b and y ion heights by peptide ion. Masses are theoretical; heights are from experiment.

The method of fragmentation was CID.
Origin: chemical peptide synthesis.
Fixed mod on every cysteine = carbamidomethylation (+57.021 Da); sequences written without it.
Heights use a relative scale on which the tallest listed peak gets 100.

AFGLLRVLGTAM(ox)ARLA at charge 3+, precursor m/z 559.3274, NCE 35
	180.124;1 [y3++]
	203.139;1 [y2]
	219.113;10 [b2]
	276.134;7 [b3]
	289.160;1 [y5++]
	324.679;2 [y6++]
	329.705;1 [b6++]
	359.240;6 [y3]
	375.202;3 [y7++]
	379.240;2 [b7++]
	389.218;6 [b4]
	403.713;6 [y8++]
	430.277;5 [y4]
	435.782;16 [b8++]
	460.255;8 [y9++]
	464.292;4 [b9++]
	502.302;8 [b5]
	509.789;4 [y10++]
	514.816;34 [b10++]
	550.335;21 [b11++]
	577.313;1 [y5]
	587.840;16 [y11++]
	623.852;3 [b12++]
	644.382;37 [y12++]
	648.350;4 [y6]
	658.404;4 [b6]
	659.371;3 [b13++]
	700.924;12 [y13++]
	729.435;100 [y14++]
	737.422;5 [b14++]
	749.397;3 [y7]
	757.472;7 [b7]
	793.964;22 [b15++]
	802.969;3 [y15++]
	806.419;19 [y8]
	870.556;7 [b8]
	919.503;3 [y9]
	927.577;2 [b9]
	1018.571;1 [y10]
	1028.625;1 [b10]

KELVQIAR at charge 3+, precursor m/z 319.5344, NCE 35
	123.582;1 [y2++]
	175.119;4 [y1]
	180.124;5 [y3++]
	186.118;1 [b3++]
	235.652;17 [b4++]
	244.153;16 [y4++]
	246.156;28 [y2]
	258.145;1 [b2]
	293.687;2 [y5++]
	299.682;100 [b5++]
	350.229;1 [y6++]
	356.224;18 [b6++]
	359.240;91 [y3]
	371.229;18 [b3]
	391.742;2 [b7++]
	414.751;1 [y7++]
	470.297;46 [b4]
	487.299;16 [y4]
	586.367;1 [y5]
	598.356;11 [b5]
	711.440;1 [b6]

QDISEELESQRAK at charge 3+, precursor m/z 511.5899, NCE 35
	147.113;1 [y1]
	218.150;1 [y2]
	244.093;3 [b2]
	295.174;4 [y5++]
	357.177;2 [b3]
	359.696;3 [y6++]
	374.251;1 [y3]
	416.238;10 [y7++]
	480.759;18 [y8++]
	502.310;47 [y4]
	545.280;25 [y9++]
	573.251;1 [b5]
	588.796;100 [y10++]
	589.342;100 [y5]
	645.338;22 [y11++]
	658.310;2 [b11++]
	693.828;3 [b12++]
	702.852;6 [y12++]
	718.384;3 [y6]
	815.378;1 [b7]
	831.468;1 [y7]
	944.421;1 [b8]
	960.511;1 [y8]
	1031.453;1 [b9]

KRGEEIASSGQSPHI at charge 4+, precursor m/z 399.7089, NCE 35
	132.102;3 [y1]
	135.084;1 [y2++]
	143.105;1 [b2++]
	183.610;3 [y3++]
	227.126;11 [y4++]
	236.137;1 [b4++]
	238.470;1 [b6+++]
	262.149;2 [b7+++]
	269.161;13 [y2]
	285.203;4 [b2]
	291.156;16 [y5++]
	291.159;16 [b8+++]
	300.659;3 [b5++]
	319.666;7 [y6++]
	320.170;7 [b9+++]
	339.177;9 [b10+++]
	342.225;5 [b3]
	357.201;11 [b6++]
	363.182;7 [y7++]
	366.214;46 [y3]
	406.698;1 [y8++]
	410.874;46 [b12+++]
	436.235;33 [b8++]
	442.217;6 [y9++]
	443.225;2 [b13+++]
	453.246;82 [y4]
	471.267;21 [b4]
	488.911;9 [b14+++]
	498.759;3 [y10++]
	508.262;100 [b10++]
	563.280;10 [y11++]
	572.291;46 [b11++]
	581.304;10 [y5]
	600.310;1 [b5]
	615.807;1 [b12++]
	638.326;2 [y6]
	656.312;1 [y13++]
	664.334;1 [b13++]
	713.394;1 [b6]
	725.358;1 [y7]
	732.863;1 [b14++]
	734.363;1 [y14++]
	784.431;1 [b7]
	812.390;1 [y8]
	871.463;1 [b8]
	958.495;1 [b9]

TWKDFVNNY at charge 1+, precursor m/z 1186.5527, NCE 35
	410.167;2 [y3]
	416.229;4 [b3]
	509.235;1 [y4]
	531.256;21 [b4]
	656.304;7 [y5]
	678.325;31 [b5]
	771.331;4 [y6]
	777.393;100 [b6]
	891.436;35 [b7]
	899.426;74 [y7]
	1005.479;57 [b8]
	1085.505;5 [y8]

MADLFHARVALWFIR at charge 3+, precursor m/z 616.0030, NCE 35
	175.119;1 [y1]
	203.085;3 [b2]
	218.139;1 [y3++]
	288.203;2 [y2]
	311.179;2 [y4++]
	318.112;9 [b3]
	358.165;1 [b6++]
	403.240;4 [y6++]
	431.196;3 [b4]
	435.271;7 [y3]
	471.734;7 [b8++]
	521.269;14 [b9++]
	530.824;10 [y8++]
	556.787;9 [b10++]
	566.343;18 [y9++]
	578.264;11 [b5]
	621.351;18 [y4]
	634.872;45 [y10++]
	706.369;7 [b12++]
	708.407;60 [y11++]
	715.323;7 [b6]
	734.435;9 [y5]
	764.949;37 [y12++]
	779.903;5 [b13++]
	786.360;4 [b7]
	805.472;5 [y6]
	822.462;100 [y13++]
	836.445;4 [b14++]
	857.981;58 [y14++]
	904.540;3 [y7]
	942.461;2 [b8]
	1041.530;1 [b9]
	1060.641;1 [y8]
	1112.567;1 [b10]
	1131.679;1 [y9]
	1225.651;1 [b11]
	1268.737;1 [y10]